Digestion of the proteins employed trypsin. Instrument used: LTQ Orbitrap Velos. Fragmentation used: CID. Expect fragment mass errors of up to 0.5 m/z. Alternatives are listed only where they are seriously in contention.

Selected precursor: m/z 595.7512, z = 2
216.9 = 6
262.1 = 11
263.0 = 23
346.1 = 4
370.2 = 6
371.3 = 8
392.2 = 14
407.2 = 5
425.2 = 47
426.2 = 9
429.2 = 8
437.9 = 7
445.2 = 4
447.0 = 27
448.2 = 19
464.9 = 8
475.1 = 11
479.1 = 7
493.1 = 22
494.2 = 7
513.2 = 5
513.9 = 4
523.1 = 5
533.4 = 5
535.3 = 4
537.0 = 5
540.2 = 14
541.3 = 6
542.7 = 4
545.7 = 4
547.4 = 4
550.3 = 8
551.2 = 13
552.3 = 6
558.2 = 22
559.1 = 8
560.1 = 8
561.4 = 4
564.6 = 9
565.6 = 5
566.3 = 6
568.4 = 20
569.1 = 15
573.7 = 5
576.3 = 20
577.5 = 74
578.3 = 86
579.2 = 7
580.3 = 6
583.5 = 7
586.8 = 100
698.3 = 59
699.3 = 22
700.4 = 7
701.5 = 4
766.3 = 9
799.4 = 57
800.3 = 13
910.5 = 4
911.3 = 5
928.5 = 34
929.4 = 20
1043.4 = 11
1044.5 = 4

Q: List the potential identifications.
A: FDETTGDYSR (confidence 99%)

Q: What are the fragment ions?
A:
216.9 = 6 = ?
262.1 = 11 = y2
263.0 = 23 = b2
346.1 = 4 = ?
370.2 = 6 = ?
371.3 = 8 = ?
392.2 = 14 = b3
407.2 = 5 = y3-H2O
425.2 = 47 = y3
426.2 = 9 = y3 M+1
429.2 = 8 = ?
437.9 = 7 = ?
445.2 = 4 = ?
447.0 = 27 = ?
448.2 = 19 = ?
464.9 = 8 = y8^2+
475.1 = 11 = b4-H2O
479.1 = 7 = ?
493.1 = 22 = ?
494.2 = 7 = ?
513.2 = 5 = ?
513.9 = 4 = ?
523.1 = 5 = ?
533.4 = 5 = ?
535.3 = 4 = ?
537.0 = 5 = ?
540.2 = 14 = y4
541.3 = 6 = y4 M+1
542.7 = 4 = ?
545.7 = 4 = ?
547.4 = 4 = ?
550.3 = 8 = ?
551.2 = 13 = ?
552.3 = 6 = ?
558.2 = 22 = ?
559.1 = 8 = ?
560.1 = 8 = ?
561.4 = 4 = ?
564.6 = 9 = ?
565.6 = 5 = ?
566.3 = 6 = a5
568.4 = 20 = ?
569.1 = 15 = ?
573.7 = 5 = ?
576.3 = 20 = b5-H2O
577.5 = 74 = ?
578.3 = 86 = ?
579.2 = 7 = ?
580.3 = 6 = ?
583.5 = 7 = ?
586.8 = 100 = parent-H2O^2+
698.3 = 59 = y6
699.3 = 22 = y6 M+1
700.4 = 7 = ?
701.5 = 4 = ?
766.3 = 9 = b7
799.4 = 57 = y7
800.3 = 13 = y7 M+1
910.5 = 4 = y8-H2O
911.3 = 5 = ?
928.5 = 34 = y8
929.4 = 20 = ?
1043.4 = 11 = y9
1044.5 = 4 = y9 M+1

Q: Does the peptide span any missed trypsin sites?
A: No, none.